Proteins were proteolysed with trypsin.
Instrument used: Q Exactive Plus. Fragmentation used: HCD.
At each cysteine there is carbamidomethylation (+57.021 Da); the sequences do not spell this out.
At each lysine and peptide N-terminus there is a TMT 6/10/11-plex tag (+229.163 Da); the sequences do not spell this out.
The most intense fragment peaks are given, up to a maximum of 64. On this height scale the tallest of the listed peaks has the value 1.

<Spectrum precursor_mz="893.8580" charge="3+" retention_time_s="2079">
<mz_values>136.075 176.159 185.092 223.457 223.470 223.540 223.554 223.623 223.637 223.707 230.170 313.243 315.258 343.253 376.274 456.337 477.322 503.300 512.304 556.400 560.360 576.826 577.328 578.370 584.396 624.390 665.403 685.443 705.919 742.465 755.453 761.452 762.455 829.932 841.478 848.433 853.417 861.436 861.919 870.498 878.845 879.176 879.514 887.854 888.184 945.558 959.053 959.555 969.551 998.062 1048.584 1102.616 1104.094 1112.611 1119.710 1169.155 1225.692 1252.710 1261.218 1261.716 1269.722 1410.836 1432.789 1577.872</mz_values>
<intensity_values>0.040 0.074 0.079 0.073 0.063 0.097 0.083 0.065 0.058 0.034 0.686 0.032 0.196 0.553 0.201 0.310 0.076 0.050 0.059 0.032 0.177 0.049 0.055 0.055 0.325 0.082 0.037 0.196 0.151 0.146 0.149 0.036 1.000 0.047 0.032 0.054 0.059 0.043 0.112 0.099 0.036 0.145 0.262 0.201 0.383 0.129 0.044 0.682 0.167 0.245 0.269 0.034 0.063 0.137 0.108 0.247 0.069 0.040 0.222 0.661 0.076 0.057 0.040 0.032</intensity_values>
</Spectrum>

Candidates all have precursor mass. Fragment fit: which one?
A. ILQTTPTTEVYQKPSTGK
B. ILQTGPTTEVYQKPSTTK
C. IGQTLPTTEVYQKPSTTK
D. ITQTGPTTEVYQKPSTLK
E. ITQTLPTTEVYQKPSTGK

Candidate B, ILQTGPTTEVYQKPSTTK. The counts of b and y ions that match are 9 for A, 25 for B, 19 for C, 3 for D and 3 for E.

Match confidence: 99%
Ion assignments:
y1 +K	376.274
y2 +T	477.322
y3 +T	578.370
y4 +S	665.403
y5 +P	762.455
y6 +K	1119.710
y6++	560.360
y7++ +Q	624.390
y8 +Y	1410.836
y8++	705.919
y9++ +V	755.453
y11++ +TE	870.498
y13++ +PT	969.551
y14++ +G	998.062
y15++ +T	1048.584
y16++ +Q	1112.611
y17++ +L	1169.155
b1 +I	343.253
b2 +L	456.337
b3 +Q	584.396
b4 +T	685.443
b5 +G	742.465
b10	1269.722
b11 +Y	1432.789
b13++ +QK	959.555
y16-NH3++	1104.094
a1	315.258
a3	556.400
p-H2O+++	887.854
p-NH3+++	888.184
internal PS	185.092
imm Y	136.075
whole tag	230.170